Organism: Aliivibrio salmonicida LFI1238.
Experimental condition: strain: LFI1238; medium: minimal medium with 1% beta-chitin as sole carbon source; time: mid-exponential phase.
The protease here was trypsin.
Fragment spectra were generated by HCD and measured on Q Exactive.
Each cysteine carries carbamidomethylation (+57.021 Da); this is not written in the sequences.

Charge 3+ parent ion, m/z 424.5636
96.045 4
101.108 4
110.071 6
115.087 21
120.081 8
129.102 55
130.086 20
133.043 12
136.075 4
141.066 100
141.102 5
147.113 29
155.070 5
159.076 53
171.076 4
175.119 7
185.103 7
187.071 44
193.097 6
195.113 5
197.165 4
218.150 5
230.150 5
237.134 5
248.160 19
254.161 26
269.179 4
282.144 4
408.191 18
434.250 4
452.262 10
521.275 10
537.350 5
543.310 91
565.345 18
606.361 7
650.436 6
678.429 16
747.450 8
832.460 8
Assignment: ADPRPTLICTK
Confidence in the match: 99%
Modifications: only the fixed ones
Elemental formula: C54H94N16O17S
Theoretical neutral mass: 1270.6704 Da
Matched intensity: 65%
Cleavages seen: 6 of 10
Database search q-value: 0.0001
Source protein: Transketolase (tktA, B6ERE1)
Position in protein: 232-242
Organism: Aliivibrio salmonicida
Neutral mass: 1270.669 Da
Peak identities: 147.113 [y1 +K] | 248.160 [y2 +T] | 408.191 [y3 +C] | 521.275 [y4 +I] | 832.460 [y7 +PTL] | 543.310 [y9²⁺ +PR] | 187.071 [b2 +AD] | 129.102 [y1-H2O] | 130.086 [y1-NH3] | 230.150 [y2-H2O] | 159.076 [a2] | 254.161 [int. PR] | 452.262 [int. PRPT] | 565.345 [int. PRPTL] | 678.429 [int. PRPTLI] | 101.108 [Imm-K] | 133.043 [Imm-C(cam)]